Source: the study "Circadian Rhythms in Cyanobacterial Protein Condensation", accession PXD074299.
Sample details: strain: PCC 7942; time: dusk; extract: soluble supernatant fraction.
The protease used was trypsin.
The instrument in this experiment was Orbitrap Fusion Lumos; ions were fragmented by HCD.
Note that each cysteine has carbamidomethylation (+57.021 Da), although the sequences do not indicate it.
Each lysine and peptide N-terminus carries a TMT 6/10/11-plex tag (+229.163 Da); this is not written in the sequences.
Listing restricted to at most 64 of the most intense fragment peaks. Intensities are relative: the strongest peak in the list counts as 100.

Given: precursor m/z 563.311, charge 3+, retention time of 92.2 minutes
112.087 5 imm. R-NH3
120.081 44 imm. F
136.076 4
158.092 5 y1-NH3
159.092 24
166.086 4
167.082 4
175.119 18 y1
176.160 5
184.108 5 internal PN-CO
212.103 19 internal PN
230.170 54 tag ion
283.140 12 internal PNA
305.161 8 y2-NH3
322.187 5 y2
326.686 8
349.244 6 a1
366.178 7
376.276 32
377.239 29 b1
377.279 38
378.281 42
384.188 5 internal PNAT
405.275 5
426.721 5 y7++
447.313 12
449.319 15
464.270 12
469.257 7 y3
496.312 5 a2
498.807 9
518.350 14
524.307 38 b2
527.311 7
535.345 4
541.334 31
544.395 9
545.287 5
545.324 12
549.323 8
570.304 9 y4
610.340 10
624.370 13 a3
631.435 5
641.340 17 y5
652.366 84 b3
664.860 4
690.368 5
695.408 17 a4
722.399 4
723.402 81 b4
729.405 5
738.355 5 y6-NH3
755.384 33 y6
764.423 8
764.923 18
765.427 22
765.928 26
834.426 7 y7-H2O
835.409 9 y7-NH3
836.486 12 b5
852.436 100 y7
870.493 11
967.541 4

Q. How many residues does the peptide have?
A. Residue count: 12.

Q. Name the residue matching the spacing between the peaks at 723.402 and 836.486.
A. The spacing comes out at 113.084. That corresponds to leucine or isoleucine (L/I), residue mass 113.084.

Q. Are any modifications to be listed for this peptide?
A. No, none to report.

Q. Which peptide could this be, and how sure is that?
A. FFQALPNATFFR
Confidence: near certain, 99%

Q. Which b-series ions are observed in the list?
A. b1, b2, b3, b4 and b5.

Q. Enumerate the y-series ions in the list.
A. y1, y2, y3, y4, y5, y6 and y7.